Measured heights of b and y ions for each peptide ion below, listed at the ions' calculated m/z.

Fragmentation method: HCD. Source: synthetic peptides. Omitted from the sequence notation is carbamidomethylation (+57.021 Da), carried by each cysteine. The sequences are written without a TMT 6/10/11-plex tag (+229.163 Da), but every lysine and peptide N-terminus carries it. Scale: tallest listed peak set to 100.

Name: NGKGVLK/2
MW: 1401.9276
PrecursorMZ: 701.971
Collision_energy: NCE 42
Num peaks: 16
344.213 38 b1
376.276 100 y1
401.235 16 b2
457.795 11 b5²⁺
489.360 51 y2
501.857 7 y5²⁺
514.337 8 b6²⁺
530.368 26 y6²⁺
588.428 16 y3
645.450 42 y4
758.492 43 b3
815.514 43 b4
914.582 40 b5
1002.708 6 y5
1027.666 24 b6
1059.729 12 y6

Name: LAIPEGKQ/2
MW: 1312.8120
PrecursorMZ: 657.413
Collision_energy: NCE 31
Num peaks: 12
343.254 15 b1
394.229 2 y5²⁺
414.291 41 b2
504.334 2 y2
527.375 57 b3
561.356 12 y3
584.379 10 b7²⁺
690.398 3 y4
753.471 6 b5
787.451 100 y5
900.535 13 y6
971.572 19 y7

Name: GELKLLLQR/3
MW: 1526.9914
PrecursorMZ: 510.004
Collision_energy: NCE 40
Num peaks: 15
175.119 82 y1
287.192 6 b1
303.178 9 y2
416.234 22 b2
443.792 80 b4²⁺
500.334 100 b5²⁺
529.346 15 y4
556.889 98 y7²⁺
613.418 27 b7²⁺
621.411 5 y8²⁺
642.430 12 y5
677.447 26 b8²⁺
886.576 2 b4
999.688 3 y6
1112.772 2 y7

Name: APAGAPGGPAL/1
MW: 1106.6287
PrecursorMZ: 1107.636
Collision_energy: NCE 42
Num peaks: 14
132.102 1 y1
203.139 4 y2
300.192 25 y3
301.207 100 b1
357.213 9 y4
398.260 16 b2
414.235 2 y5
469.297 26 b3
511.287 21 y6
526.319 64 b4
582.325 1 y7
597.356 16 b5
751.430 3 b7
808.451 2 b8

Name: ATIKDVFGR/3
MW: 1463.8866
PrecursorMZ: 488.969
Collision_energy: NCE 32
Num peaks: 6
175.119 12 y1
478.277 50 y4
494.316 100 b5²⁺
543.850 25 b6²⁺
617.384 12 b7²⁺
645.895 25 b8²⁺

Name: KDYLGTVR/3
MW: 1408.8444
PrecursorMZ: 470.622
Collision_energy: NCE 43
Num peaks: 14
175.119 70 y1
274.187 6 y2
294.218 6 b1²⁺
351.731 100 b2²⁺
375.235 3 y3
432.257 15 y4
433.263 34 b3²⁺
489.805 18 b4²⁺
518.316 38 b5²⁺
545.341 20 y5
568.839 10 b6²⁺
702.455 2 b2
708.404 33 y6
823.431 8 y7

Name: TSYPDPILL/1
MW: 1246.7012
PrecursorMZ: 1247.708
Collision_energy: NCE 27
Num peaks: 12
331.218 3 b1
418.250 5 b2
455.323 3 y4
581.313 30 b3
667.403 10 y6
678.366 1 b4
793.393 100 b5
830.466 3 y7
890.446 1 b6
917.498 1 y8
1003.530 17 b7
1116.614 18 b8